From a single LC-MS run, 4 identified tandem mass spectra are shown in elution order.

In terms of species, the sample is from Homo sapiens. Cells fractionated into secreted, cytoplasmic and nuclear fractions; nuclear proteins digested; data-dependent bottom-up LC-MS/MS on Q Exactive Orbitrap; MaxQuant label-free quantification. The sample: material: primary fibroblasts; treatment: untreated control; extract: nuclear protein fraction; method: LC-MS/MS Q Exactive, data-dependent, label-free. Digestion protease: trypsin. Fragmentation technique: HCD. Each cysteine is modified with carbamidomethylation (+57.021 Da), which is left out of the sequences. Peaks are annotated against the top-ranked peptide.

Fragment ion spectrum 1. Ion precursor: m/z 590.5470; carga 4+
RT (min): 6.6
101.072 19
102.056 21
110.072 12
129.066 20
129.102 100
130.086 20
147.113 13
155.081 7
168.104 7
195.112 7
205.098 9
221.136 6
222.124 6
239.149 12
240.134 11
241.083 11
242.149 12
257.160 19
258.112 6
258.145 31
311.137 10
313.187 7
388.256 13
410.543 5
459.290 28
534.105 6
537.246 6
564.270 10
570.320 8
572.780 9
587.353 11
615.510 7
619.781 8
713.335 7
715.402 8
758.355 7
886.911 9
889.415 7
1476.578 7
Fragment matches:
147.113	y1 +K
388.256	y3 +LQ
459.290	y4 +A
587.353	y5 +Q
715.402	y6 +Q
257.160	b2 +KQ
572.780	b9^2
758.355	b12^2 +LEE
886.911	b14^2 +EQ
129.102	y1-H2O
130.086	y1-NH3
258.145	y2-NH3
570.320	y5-NH3
239.149	b2-H2O
240.134	b2-NH3
564.270	b9-NH3^2
313.187	int QAL
101.072	imm Q
102.056	imm E
Peptide call: KQAEDRCKQLEEEQQALQK (probable)
Intensity explained: 68%
Neutral mass: 2358.159 Da
Residues the ladder does not order: K1-Q2, A3-Q9, L10-E12, L17-Q18

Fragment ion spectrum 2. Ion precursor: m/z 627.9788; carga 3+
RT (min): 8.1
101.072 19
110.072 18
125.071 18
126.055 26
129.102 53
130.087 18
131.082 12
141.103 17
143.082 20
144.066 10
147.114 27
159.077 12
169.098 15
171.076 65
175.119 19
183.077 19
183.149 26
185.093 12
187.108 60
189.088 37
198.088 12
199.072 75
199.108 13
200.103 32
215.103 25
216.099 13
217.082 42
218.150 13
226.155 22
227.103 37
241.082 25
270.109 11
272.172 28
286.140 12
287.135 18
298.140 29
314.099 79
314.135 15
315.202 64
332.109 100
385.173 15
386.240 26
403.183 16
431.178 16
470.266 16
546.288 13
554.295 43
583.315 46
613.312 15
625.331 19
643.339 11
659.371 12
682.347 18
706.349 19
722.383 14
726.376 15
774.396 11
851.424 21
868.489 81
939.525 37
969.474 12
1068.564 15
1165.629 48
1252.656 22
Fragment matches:
147.114	y1 +K
218.150	y2 +A
315.202	y3 +P
386.240	y4 +A
643.339	y6 +QE
868.489	y8 +PK
939.525	y9 +A
470.266	y9^2
1068.564	y10 +E
1165.629	y11 +P
583.315	y11^2
1252.656	y12 +S
726.376	y14^2 +AQ
217.082	b2 +N[+0.9840]T
332.109	b3 +D
431.178	b4 +V
129.102	y1-H2O
130.087	y1-NH3
625.331	y6-H2O
682.347	y13-NH3^2
199.072	b2-H2O
314.099	b3-H2O
189.088	a2
403.183	a4
141.103	int AP-CO
169.098	int AP
185.093	int SP
187.108	int DV-CO
198.088	int QS-H2O
199.108	int PE-CO
200.103	int AQ
215.103	int DV
216.099	int QS
226.155	int PK
227.103	int PE
286.140	int DVA
287.135	int AQS
298.140	int PEA
314.135	int SPE
385.173	int SPEA
554.295	int PKQEA
101.072	imm Q
Peptide call: N[+0.9840]TDVAQSPEAPKQEAPAK (secure)
Intensity explained: 75%
Neutral mass: 1880.915 Da
Residues the ladder does not order: N1-T2, A5-Q6, P11-K12, Q13-E14

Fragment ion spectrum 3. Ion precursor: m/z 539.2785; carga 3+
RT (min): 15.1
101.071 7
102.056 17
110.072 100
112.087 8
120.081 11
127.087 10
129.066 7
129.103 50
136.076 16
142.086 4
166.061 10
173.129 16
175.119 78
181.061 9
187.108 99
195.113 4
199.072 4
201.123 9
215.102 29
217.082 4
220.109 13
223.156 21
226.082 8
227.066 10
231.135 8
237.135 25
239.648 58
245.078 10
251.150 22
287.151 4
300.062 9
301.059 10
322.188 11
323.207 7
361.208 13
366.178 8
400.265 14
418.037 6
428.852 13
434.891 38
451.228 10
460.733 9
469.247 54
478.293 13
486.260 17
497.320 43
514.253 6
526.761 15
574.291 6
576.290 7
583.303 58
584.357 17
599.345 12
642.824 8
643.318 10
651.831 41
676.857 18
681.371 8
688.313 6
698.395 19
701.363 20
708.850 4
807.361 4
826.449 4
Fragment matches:
175.119	y1 +R
478.293	y3 +FR
239.648	y3^2
361.208	y5^2 +KD
469.247	y7^2 +SE
526.761	y8^2 +D
583.303	y9^2 +L
651.831	y10^2 +H
434.891	y10^3
701.363	y11^2 +V
215.102	b2 +DV
451.228	b4 +VH
231.135	y3-NH3^2
576.290	y4-NH3
460.733	y7-NH3^2
574.291	y9-H2O^2
642.824	y10-H2O^2
187.108	a2
199.072	int SE-H2O
217.082	int SE
223.156	int HL-CO
237.135	int VH
251.150	int HL
366.178	int HLD
102.056	imm E
110.072	imm H
112.087	imm R-NH3
120.081	imm F
Peptide call: DVVHLDSEKDFRR (secure)
Intensity explained: 65%
Neutral mass: 1614.814 Da
Residues the ladder does not order: D1-V2, S7-E8, K9-D10, F11-R12

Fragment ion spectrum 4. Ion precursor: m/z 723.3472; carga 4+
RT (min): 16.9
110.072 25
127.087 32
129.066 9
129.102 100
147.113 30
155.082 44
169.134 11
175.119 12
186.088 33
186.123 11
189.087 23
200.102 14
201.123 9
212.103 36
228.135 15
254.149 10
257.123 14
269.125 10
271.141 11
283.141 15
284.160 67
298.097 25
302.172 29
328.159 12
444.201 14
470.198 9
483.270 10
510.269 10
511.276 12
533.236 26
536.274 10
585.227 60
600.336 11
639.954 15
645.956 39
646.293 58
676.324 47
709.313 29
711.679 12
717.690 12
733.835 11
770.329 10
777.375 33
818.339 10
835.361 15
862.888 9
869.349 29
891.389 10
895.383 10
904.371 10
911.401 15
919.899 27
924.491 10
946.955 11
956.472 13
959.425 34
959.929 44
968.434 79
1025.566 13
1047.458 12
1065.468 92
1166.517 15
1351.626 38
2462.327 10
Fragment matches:
147.113	y1 +K
444.201	y3 +CH
709.313	y5 +HQ
869.349	y6 +C
968.434	y7 +V
1065.468	y8 +P
533.236	y8^2
1166.517	y9 +T
1351.626	y11 +GK
676.324	y11^2
733.835	y12^2 +N[+0.9840]
862.888	y15^2 +GSN
891.389	y16^2 +G
919.899	y17^2 +G
645.956	y18^3 +P
189.087	b2 +TS
302.172	b3 +I
600.336	b6 +VQA
129.102	y1-H2O
911.401	y17-NH3^2
959.425	y18-H2O^2
959.929	y18-NH3^2
284.160	b3-H2O
127.087	int PG-CO
129.066	int AG
155.082	int PG
186.088	int AGG
186.123	int GK
200.102	int QA
201.123	int SI
212.103	int PGG
228.135	int VQ
254.149	int GVP
257.123	int AAGG
269.125	int PGGG
271.141	int QAA
298.097	int CH
470.198	int PGGGSN
110.072	imm H
646.293	y18^3 iso1
Peptide call: TSIVQAAAGGVPGGGSNN[+0.9840]GKTPVCHQCHK (secure)
Intensity explained: 77%
Neutral mass: 2889.360 Da
Residues the ladder does not order: T1-S2, V4-A6, A7-V11, G15-N17, G19-K20, H25-Q26, C27-H28